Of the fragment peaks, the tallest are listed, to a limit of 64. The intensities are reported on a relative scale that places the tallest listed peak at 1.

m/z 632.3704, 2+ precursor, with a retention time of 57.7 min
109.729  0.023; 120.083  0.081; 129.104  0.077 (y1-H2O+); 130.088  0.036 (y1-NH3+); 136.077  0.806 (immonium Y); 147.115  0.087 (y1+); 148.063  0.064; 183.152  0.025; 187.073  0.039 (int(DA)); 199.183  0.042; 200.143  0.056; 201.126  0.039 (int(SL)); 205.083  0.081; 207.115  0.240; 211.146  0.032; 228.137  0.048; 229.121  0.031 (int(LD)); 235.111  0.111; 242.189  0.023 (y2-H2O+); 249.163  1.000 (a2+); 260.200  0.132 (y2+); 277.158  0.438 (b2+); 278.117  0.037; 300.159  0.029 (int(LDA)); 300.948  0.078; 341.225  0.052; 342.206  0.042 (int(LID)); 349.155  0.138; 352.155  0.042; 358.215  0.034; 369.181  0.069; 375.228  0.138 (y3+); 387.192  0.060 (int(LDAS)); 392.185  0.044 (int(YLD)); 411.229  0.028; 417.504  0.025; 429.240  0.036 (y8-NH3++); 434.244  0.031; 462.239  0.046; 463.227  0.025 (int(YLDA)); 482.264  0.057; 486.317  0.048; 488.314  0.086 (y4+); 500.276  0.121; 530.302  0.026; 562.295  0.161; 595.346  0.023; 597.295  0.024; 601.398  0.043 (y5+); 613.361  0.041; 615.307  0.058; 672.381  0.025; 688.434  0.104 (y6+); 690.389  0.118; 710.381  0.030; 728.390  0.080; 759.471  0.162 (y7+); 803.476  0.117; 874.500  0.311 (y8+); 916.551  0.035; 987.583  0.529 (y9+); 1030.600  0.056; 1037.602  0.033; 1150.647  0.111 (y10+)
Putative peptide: IYLDASLIDIK
Confidence: confident
Also possible: nothing close
Chemical formula: C59H98N12O18
Theoretical neutral mass: 1262.7122 Da
Precursor mass error: +11.1 ppm
Intensity explained: 65%
Taxon: Leuconostoc gasicomitatum
Order not shown by the fragments: none
Probable second peptide in the scan: AYNLIKPLFGE/2 at m/z 632.86, with y1+ (148.063), y2+ (205.083), b2+ (235.111), b3+ (349.155), y3+ (352.155), b4+ (462.239), y5+ (562.295), y6+ (690.389), y7+ (803.476), y9+ (1030.600)

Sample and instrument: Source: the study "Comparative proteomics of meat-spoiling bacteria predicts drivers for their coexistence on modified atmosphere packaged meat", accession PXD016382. Sample conditions: material: bacterial cells; medium: meat simulation medium; time: exponential growth phase. The protein sample was treated with trypsin for digestion. The fragmentation method was HCD, and the measurements were made on Q Exactive HF-X.